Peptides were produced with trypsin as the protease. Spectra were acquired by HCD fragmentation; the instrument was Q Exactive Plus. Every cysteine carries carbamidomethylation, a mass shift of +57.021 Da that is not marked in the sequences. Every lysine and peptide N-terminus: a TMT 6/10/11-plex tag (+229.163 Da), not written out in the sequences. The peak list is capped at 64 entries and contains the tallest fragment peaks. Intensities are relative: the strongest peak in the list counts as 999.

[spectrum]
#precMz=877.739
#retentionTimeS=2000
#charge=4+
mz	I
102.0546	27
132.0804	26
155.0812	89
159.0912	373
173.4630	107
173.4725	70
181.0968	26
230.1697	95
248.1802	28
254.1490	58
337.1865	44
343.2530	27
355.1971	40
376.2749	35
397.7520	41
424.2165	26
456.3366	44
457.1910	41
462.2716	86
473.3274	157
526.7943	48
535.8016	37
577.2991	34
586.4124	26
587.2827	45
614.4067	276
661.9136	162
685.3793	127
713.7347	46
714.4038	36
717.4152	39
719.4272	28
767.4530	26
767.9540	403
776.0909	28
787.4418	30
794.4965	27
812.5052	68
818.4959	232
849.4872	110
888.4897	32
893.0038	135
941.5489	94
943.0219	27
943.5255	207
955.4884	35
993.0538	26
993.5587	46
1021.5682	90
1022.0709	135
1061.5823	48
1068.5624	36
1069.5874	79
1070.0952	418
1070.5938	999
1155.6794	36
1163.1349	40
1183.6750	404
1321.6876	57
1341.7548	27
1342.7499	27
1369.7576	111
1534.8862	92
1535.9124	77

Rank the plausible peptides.
LLGTPTEEIWPGVTSYPDFKPTFPK
Match probability: 99%

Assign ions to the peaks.
102.0546 = E immonium, 155.0812 = internal-PG, 159.0912 = W immonium, 230.1697 = intact tag, 254.1490 = internal-PGV, 343.2530 = b1, 355.1971 = internal-PGVT, 376.2749 = y1, 456.3366 = b2, 457.1910 = internal-PTEE, 473.3274 = y2, 586.4124 = a4, 614.4067 = b4, 661.9136 = y7 2+, 713.7347 = y15 3+, 717.4152 = internal-PDFK, 719.4272 = y8 2+, 767.9540 = y9 2+, 794.4965 = b6-H2O, 812.5052 = b6, 818.4959 = y5, 849.4872 = y10 2+, 893.0038 = y11 2+, 941.5489 = b7, 943.5255 = y12 2+, 993.0538 = y13 2+, 993.5587 = y13 2+ iso1, 1021.5682 = y14 2+, 1022.0709 = y14 2+ iso1, 1061.5823 = y15-NH3 2+, 1070.0952 = y15 2+, 1070.5938 = b8, 1155.6794 = a9, 1163.1349 = y16 2+, 1183.6750 = b9, 1341.7548 = a10, 1342.7499 = a10 iso1, 1369.7576 = b10

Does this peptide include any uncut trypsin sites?
Missed cleavages: none.

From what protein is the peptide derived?
Cyclin-dependent kinase 1 (CTHT_0041820, G0SAC8, Chaetomium thermophilum), residues 239 to 263.

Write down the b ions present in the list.
b1, b2, b4, b6, b7, b8, b9 and b10.